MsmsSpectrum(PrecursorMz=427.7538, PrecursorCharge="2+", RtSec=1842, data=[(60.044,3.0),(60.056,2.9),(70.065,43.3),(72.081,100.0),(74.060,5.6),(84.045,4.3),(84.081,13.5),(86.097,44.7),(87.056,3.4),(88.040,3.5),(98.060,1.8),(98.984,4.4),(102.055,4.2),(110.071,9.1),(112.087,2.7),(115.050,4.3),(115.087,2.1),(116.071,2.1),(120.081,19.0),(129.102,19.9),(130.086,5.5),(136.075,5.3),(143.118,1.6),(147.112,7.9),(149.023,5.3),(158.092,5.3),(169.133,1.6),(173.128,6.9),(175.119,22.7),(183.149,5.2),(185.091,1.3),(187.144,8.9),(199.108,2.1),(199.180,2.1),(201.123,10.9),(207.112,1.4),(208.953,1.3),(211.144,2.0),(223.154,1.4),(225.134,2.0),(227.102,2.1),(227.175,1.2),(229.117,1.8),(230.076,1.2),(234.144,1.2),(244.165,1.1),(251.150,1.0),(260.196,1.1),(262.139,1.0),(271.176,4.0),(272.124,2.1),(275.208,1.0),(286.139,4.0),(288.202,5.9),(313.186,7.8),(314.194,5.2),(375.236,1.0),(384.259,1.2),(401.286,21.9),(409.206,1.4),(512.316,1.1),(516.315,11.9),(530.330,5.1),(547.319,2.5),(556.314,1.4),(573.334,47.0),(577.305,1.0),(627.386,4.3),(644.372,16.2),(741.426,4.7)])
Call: LPPSATLR
Estimated confidence: 0.90
PTMs: none; Elemental formula: C38H67N11O11; Intensity explained: 30%; Bond coverage: 5 of 7; Neutral mass: 853.493 Da; Order taken from the database: S4-T6
Peak identities:
immonium S	60.044
immonium P	70.065
immonium T	74.060
immonium L/I	86.097
immonium R-NH3	112.087
y1-NH3	158.092
y1	175.119
a2	183.149
b2	211.144
y2-NH3	271.176
y2	288.202
y5	547.319
y6	644.372
y7	741.426

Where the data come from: Organism: Schistosoma mansoni. Sample details: material: male posterior third (back end); time: adult, 45 days after mouse infection; sex: male. Protein cleavage by trypsin.